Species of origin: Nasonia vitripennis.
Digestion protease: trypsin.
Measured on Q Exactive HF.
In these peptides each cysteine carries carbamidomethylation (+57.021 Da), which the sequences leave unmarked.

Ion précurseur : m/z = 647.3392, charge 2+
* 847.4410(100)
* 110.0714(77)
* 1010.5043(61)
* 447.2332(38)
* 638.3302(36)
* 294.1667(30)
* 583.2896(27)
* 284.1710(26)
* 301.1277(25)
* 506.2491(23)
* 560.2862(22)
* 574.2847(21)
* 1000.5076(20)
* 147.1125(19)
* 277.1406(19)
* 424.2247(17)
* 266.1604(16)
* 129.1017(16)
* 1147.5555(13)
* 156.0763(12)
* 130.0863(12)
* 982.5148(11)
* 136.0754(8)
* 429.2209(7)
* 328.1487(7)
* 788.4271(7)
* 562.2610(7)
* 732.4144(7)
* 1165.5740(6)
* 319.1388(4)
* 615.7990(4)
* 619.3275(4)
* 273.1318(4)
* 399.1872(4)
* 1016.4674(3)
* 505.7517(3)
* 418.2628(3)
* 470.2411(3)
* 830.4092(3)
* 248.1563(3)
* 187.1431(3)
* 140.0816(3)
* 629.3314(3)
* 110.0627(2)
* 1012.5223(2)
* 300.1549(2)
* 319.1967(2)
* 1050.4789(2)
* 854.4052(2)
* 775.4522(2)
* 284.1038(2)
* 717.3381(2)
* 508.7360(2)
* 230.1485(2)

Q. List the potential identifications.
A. HRPDLIDYHK (prob. 0.99)

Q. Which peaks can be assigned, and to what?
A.
immonium H	110.0714
y(1)-H2O	129.1017
y(1)-NH3	130.0863
immonium Y	136.0754
y(1)	147.1125
y(2)-H2O	266.1604
int(YH-CO)	273.1318
b(2)-NH3	277.1406
y(2)	284.1710
b(2)	294.1667
int(YH)	301.1277
b(7)^2	424.2247
y(3)-H2O	429.2209
y(3)	447.2332
b(8)^2	505.7517
b(4)	506.2491
y(4)	562.2610
b(9)^2	574.2847
b(5)	619.3275
parent-H2O^2	638.3302
b(6)	732.4144
y(6)	788.4271
b(7)-NH3	830.4092
b(7)	847.4410
a(8)	982.5148
y(8)	1000.5076
b(8)	1010.5043
b(9)	1147.5555

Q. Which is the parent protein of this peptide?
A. Alpha-actinin, sarcomeric (A0A7M7QDL0), residues 185 to 194 (not unique: other genes encoding it, 2).

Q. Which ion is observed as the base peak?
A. m/z 847.4410 is due to b(7), that is, the first 7 residues (HRPDLID), charge 1+.

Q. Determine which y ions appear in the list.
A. y1, y2, y3, y4, y6 and y8.

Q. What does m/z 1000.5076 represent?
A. The ion observed at m/z 1000.5076 is y(8). It represents the last 8 residues (PDLIDYHK), charge 1+.